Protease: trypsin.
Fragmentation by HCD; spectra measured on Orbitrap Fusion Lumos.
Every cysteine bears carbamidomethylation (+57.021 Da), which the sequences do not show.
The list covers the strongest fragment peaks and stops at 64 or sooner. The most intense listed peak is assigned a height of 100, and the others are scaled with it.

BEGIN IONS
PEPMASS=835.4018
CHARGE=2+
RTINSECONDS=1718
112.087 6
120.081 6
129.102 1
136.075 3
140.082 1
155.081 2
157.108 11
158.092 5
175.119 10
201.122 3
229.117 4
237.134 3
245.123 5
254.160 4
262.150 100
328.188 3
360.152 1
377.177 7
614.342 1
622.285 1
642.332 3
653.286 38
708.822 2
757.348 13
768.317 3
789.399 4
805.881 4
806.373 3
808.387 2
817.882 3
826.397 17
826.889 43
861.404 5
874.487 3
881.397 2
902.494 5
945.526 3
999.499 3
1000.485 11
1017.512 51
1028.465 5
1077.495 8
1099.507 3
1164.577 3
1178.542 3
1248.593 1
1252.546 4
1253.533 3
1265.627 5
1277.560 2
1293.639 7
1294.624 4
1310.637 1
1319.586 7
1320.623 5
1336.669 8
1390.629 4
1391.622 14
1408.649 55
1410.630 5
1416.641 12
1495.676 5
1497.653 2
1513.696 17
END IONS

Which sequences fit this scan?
{"RPPGYAFLDFEDSR": "99%"}

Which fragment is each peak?
imm(R-17) (112.087) | imm(F) (120.081) | imm(Y) (136.075) | int PG (155.081) | y1-18 (157.108) | y1-17 (158.092) | y1 (175.119) | int LD-28 (201.122) | int LD (229.117) | b2-17 (237.134) | y2-17 (245.123) | b2 (254.160) | y2 (262.150) | y3-17 (360.152) | y3 (377.177) | a6 (614.342) | b6 (642.332) | y5 (653.286) | y12(2+) (708.822) | y13(2+) (757.348) | y6 (768.317) | b7 (789.399) | parent-18(2+) (826.397) | parent-17(2+) (826.889) | a8 (874.487) | y7 (881.397) | b8 (902.494) | b9-18 (999.499) | b9-17 (1000.485) | b9 (1017.512) | y8 (1028.465) | y9 (1099.507) | b10 (1164.577) | a11 (1265.627) | b11 (1293.639) | y11 (1319.586) | b12-18 (1390.629) | b12-17 (1391.622) | b12 (1408.649) | y12 (1416.641) | b13 (1495.676) | y13 (1513.696)

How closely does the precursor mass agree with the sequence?
Expected m/z 835.4021; deviation -0.3 ppm.

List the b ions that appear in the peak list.
b2, b6, b7, b8, b9, b10, b11, b12 and b13.